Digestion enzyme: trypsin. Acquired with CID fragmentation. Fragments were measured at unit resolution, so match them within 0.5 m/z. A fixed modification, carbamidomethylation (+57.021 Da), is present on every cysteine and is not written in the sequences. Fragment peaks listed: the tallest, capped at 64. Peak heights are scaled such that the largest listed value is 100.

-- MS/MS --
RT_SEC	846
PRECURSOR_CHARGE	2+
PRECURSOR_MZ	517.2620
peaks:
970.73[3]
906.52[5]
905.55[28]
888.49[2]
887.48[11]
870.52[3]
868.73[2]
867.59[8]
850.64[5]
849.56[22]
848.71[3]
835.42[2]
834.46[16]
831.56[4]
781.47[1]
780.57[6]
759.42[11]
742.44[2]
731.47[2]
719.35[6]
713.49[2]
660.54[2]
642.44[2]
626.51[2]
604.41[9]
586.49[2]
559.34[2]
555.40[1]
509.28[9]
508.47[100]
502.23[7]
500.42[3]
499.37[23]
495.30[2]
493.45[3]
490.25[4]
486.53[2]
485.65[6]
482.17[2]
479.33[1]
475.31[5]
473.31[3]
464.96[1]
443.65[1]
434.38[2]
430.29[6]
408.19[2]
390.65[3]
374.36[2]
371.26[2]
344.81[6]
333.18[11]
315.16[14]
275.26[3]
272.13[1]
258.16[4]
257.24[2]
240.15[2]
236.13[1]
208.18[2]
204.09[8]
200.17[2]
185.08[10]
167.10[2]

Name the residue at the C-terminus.
Lysine [K].

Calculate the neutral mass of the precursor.
The neutral mass is 1032.509 Da, from (m/z − 1.00728) × 2.

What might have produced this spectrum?
KADDETVQK (confidence 99%)

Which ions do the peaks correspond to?
| m/z | ion |
|---|---|
| 275.26 | y2 +QK |
| 475.31 | y4 +TV |
| 604.41 | y5 +E |
| 719.35 | y6 +D |
| 834.46 | y7 +D |
| 905.55 | y8 +A |
| 315.16 | b3 +KAD |
| 430.29 | b4 +D |
| 559.34 | b5 +E |
| 759.42 | b7 +TV |
| 887.48 | b8 +Q |
| 258.16 | y2-NH3 |
| 642.44 | b6-H2O |
| 870.52 | b8-NH3 |
| 731.47 | a7 |
| 508.47 | p-H2O 2+ |
| 835.42 | y7 13C |
| 906.52 | y8 13C |

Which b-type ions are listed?
b3, b4, b5, b7 and b8.